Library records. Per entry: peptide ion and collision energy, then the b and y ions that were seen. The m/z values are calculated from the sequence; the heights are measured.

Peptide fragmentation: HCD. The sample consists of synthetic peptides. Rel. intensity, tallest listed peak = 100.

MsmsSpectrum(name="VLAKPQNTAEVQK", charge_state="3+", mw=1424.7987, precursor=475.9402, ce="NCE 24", peak_list=[(147.113, 1, "y1"), (213.160, 14, "b2"), (275.171, 1, "y2"), (374.240, 2, "y3"), (503.282, 2, "y4"), (507.764, 26, "y9^2"), (571.812, 6, "y10^2"), (574.320, 5, "y5"), (607.330, 100, "y11^2"), (663.872, 45, "y12^2"), (675.367, 2, "y6"), (789.410, 2, "y7"), (1014.521, 10, "y9")])

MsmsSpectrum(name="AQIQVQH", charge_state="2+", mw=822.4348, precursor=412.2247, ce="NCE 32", peak_list=[(156.077, 88, "y1"), (200.103, 100, "b2"), (284.135, 26, "y2"), (312.677, 3, "y5^2"), (313.187, 5, "b3"), (383.204, 42, "y3"), (511.262, 22, "y4"), (624.346, 46, "y5")])

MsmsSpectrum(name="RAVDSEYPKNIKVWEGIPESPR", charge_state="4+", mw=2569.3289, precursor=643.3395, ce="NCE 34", peak_list=[(175.119, 13, "y1"), (272.172, 7, "y2"), (293.153, 38, "y5^2"), (327.214, 2, "b3"), (359.204, 20, "y3"), (425.223, 1, "b11^3"), (442.241, 17, "b4"), (488.246, 12, "y4"), (500.944, 1, "b13^3"), (523.767, 1, "b9^2"), (529.273, 6, "b5"), (562.970, 1, "b14^3"), (580.788, 7, "b10^2"), (585.299, 100, "y5"), (605.984, 2, "b15^3"), (624.992, 3, "b16^3"), (637.330, 7, "b11^2"), (658.315, 34, "b6"), (698.383, 3, "y6"), (701.378, 4, "b12^2"), (750.912, 4, "b13^2"), (755.405, 18, "y7"), (821.379, 22, "b7"), (875.486, 1, "y15^2"), (884.447, 8, "y8"), (936.984, 3, "b16^2"), (1046.526, 2, "b9"), (1070.526, 5, "y9"), (1169.595, 2, "y10")])

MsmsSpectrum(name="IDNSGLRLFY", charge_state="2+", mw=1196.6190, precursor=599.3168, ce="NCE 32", peak_list=[(182.081, 45, "y1"), (229.118, 47, "b2"), (329.150, 22, "y2"), (343.161, 11, "b3"), (378.704, 6, "b7^2"), (598.335, 23, "y4"), (711.419, 14, "y5"), (756.400, 30, "b7"), (768.440, 74, "y6"), (855.472, 65, "y7"), (869.484, 24, "b8"), (969.515, 100, "y8"), (1016.552, 17, "b9"), (1084.542, 74, "y9")])

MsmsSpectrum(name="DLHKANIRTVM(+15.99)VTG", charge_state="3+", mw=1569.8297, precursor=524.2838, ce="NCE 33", peak_list=[(177.087, 53, "y2"), (229.118, 4, "b2"), (366.177, 27, "b3"), (474.772, 2, "b8^2"), (494.272, 9, "b4"), (525.296, 7, "b9^2"), (565.309, 2, "b5"), (574.830, 40, "b10^2"), (603.337, 4, "y11^2"), (648.348, 100, "b11^2"), (697.882, 22, "b12^2")])

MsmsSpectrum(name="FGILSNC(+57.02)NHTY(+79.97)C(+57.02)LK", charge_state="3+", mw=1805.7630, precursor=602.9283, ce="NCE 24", peak_list=[(147.113, 2, "y1"), (205.097, 11, "b2"), (318.181, 17, "b3"), (431.265, 3, "b4"), (588.222, 2, "y8^2"), (645.244, 11, "y9^2"), (688.760, 76, "y10^2"), (745.302, 100, "y11^2"), (764.305, 1, "y5"), (801.844, 25, "y12^2"), (830.355, 48, "y13^2")])